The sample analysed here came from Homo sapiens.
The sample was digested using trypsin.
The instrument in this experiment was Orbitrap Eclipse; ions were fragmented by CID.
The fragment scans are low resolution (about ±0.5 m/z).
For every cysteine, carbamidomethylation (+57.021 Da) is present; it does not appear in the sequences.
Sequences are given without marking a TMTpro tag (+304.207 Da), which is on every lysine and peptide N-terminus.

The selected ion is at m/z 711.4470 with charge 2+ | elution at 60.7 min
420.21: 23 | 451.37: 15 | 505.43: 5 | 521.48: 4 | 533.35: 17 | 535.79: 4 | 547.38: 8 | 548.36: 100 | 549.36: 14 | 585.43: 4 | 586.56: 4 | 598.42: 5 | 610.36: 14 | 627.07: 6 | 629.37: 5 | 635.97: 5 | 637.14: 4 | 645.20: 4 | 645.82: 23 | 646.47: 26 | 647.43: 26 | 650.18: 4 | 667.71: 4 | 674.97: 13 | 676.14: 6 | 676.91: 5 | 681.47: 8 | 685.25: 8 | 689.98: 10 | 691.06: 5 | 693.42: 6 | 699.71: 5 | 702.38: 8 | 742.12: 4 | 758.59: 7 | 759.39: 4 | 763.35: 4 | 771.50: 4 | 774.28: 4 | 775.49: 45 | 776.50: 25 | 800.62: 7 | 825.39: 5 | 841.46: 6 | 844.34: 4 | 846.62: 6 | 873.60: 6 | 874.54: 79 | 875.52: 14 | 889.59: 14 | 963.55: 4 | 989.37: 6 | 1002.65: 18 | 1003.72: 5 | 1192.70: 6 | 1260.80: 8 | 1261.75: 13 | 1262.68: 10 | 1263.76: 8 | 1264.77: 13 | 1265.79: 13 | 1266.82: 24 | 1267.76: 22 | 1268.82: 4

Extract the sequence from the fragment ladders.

The precursor at m/z 711.4470 with charge 2+ has a neutral mass of 1420.879 Da.

y ions read from the C-terminal end; the starting point is water plus a proton (19.018):
y1 451.37: +432.35 = K(+304.21)
y2 548.36: +96.99 = P
y3 647.43: +99.07 = V
y4 776.50: +129.07 = E
y5 889.59: +113.09 = L/I
y6 1002.65: +113.06 = L/I
From: last y ion; to: whole peptide (MH+); difference: 419.24 = D with the terminal +304.21

b series | from N-terminus | start H+ (1.007):
b1 420.21: +419.20 = D with the terminal +304.21
b2 533.35: +113.14 = L/I
b3 646.47: +113.12 = L/I
b4 775.49: +129.02 = E
b5 874.54: +99.05 = V
Whole peptide (MH+, less water) minus the last b ion: 529.34 = possibly K(+304.21) + P

The peptide in the match is DLLEVPK, at 1420.879 Da by calculation. Telling L from I takes more than these masses.

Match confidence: 99%
Identified fragments:
  420.21 b1
  451.37 y1
  505.43 a2
  533.35 b2
  548.36 y2
  549.36 y2+i
  646.47 b3
  647.43 y3
  702.38 prec-H2O^2
  775.49 b4
  776.50 y4
  874.54 b5
  875.52 b5+i
  889.59 y5
  1002.65 y6
  1003.72 y6+i